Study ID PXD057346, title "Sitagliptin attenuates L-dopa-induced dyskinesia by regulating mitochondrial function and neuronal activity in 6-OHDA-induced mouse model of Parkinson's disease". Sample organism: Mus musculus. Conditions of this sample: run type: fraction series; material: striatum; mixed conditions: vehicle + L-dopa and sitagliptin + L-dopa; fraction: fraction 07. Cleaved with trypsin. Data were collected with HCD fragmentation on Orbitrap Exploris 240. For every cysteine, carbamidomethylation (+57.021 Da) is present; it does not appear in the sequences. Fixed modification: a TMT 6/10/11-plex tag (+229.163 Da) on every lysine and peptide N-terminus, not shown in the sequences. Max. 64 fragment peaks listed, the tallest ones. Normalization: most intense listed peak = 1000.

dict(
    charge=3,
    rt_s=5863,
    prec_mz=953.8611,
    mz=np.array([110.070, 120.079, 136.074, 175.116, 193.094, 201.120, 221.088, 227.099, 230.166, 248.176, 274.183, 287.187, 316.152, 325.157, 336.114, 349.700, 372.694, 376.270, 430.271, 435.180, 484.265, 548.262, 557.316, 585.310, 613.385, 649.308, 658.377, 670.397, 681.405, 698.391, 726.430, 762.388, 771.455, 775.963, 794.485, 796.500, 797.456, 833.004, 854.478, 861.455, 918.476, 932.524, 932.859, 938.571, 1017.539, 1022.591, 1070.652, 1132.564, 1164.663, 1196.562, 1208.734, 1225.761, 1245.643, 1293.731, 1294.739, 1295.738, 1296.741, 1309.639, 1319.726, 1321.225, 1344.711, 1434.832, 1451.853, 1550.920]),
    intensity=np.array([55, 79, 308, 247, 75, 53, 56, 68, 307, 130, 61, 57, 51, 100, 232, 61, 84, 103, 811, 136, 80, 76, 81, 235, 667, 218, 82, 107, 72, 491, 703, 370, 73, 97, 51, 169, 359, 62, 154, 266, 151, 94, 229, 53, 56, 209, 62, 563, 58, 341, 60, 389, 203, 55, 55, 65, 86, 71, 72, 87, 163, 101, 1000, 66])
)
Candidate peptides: {"GM[Oxidation]NTLVGYDLVPEPKIIDAALR": "99%"}
Mods: oxidation on M2
Error: -12.8 ppm
Intensity explained: 84%
Bonds covered: 14 of 21
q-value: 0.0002
From protein: Cytochrome c oxidase subunit 5A, mitochondrial (Cox5a, P12787)
Location: 69-90
Taxon: Mus musculus
Residues the ladder does not order: M2-N3, Y8-D9, P12-E13, P14-K15, I17-D18, A19-L21
Labelled peaks: [(175.116, "y1"), (430.271, "y4"), (658.377, "y6"), (771.455, "y7"), (1225.761, "y9"), (613.385, "y9(2+)"), (1451.853, "y11"), (726.430, "y11(2+)"), (1550.920, "y12"), (775.963, "y12(2+)"), (287.187, "b1"), (548.262, "b3"), (649.308, "b4"), (762.388, "b5"), (861.455, "b6"), (918.476, "b7"), (1196.562, "b9"), (1309.639, "b10"), (1208.734, "y9-NH3"), (1434.832, "y11-NH3"), (484.265, "b3-CH4SO"), (585.310, "b4-CH4SO"), (698.391, "b5-CH4SO"), (797.456, "b6-CH4SO"), (854.478, "b7-CH4SO"), (1017.539, "b8-CH4SO"), (1132.564, "b9-CH4SO"), (1245.643, "b10-CH4SO"), (1344.711, "b11-CH4SO"), (932.524, "parent-CH4SO(3+)"), (193.094, "internal GY-CO"), (221.088, "internal GY"), (227.099, "internal PE"), (336.114, "internal GYD"), (435.180, "internal VGYD"), (681.405, "internal PEPK"), (794.485, "internal PEPKI"), (796.500, "internal PKIID"), (136.074, "Y immonium"), (230.166, "tag ion"), (932.859, "parent-CH4SO(3+) isotope")]